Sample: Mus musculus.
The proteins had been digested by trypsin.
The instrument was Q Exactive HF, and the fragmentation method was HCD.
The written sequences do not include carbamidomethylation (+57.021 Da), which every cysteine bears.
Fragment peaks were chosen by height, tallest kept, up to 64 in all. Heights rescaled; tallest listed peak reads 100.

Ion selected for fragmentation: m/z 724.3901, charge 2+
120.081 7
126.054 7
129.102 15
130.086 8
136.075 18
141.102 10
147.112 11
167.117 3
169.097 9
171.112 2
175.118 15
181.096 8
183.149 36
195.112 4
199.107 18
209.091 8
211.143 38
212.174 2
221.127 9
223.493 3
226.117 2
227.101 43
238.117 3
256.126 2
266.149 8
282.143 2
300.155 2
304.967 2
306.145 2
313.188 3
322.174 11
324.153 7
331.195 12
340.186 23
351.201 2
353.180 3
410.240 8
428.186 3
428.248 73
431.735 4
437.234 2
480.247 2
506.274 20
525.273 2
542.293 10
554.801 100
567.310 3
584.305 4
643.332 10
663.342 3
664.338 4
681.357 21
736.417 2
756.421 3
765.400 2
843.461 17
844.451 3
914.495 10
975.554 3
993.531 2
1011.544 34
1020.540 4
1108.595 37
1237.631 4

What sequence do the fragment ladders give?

In neutral form, the 2+ precursor at m/z 724.3901 has a mass of 1446.766 Da.

y series read C-terminus first; origin at water plus a proton (19.018):
y1 147.112: +128.094 = K
y3 331.195: +184.083 = a mass that would fit P + S
y4 428.248: +97.053 = P
y5 542.293: +114.045 = N
y6 643.332: +101.039 = T
y7 756.421: +113.089 = L/I
y8 843.461: +87.040 = S
y9 914.495: +71.034 = A
y10 1011.544: +97.049 = P
y11 1108.595: +97.051 = P
y12 1237.631: +129.036 = E
Last y -> MH+ (whole peptide): 210.14 = a mass that would fit L/I + P

b ladder (N-terminus first), start = proton (1.007):
b2 211.143: +210.136 = a mass that would fit L/I + P
b3 340.186: +129.043 = E
b4 437.234: +97.048 = P
b(n) 1020.540: +583.306 = an unassigned stretch

Together the steps give {210.136}EPPASLTNP{184.083}K, with each open stretch written as its mass. I and L are not distinguished.

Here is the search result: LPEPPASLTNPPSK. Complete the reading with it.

LP accounts for the 210.136 gap (calc. 210.137).
PS accounts for the 184.083 gap (calc. 184.085).
Total: 1446.772 Da calculated, 1446.766 Da from the precursor.

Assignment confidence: 99%
Peak annotations: 129.10 = y1-H2O, 130.09 = y1-NH3, 141.10 = int PA-CO, 147.11 = y1, 167.12 = int PP-CO, 169.10 = int PA, 183.15 = a2, 195.11 = int PP, 199.11 = int PE-CO, 209.09 = int PE-H2O, 211.14 = b2, 227.10 = int PE, 238.12 = int PAS-H2O, 256.13 = int PAS, 266.15 = int PPA, 282.14 = int PPS, 306.15 = int PEP-H2O, 313.19 = y3-H2O, 322.17 = b3-H2O, 324.15 = int PEP, 331.20 = y3, 340.19 = b3, 353.18 = int PPAS, 410.24 = y4-H2O, 428.25 = y4, 437.23 = b4, 506.27 = y10^2, 542.29 = y5, 554.80 = y11^2, 567.31 = int PPASLT, 584.31 = int PASLTN, 643.33 = y6, 756.42 = y7, 843.46 = y8, 914.50 = y9, 993.53 = y10-H2O, 1011.54 = y10, 1020.54 = b10, 1108.60 = y11, 1237.63 = y12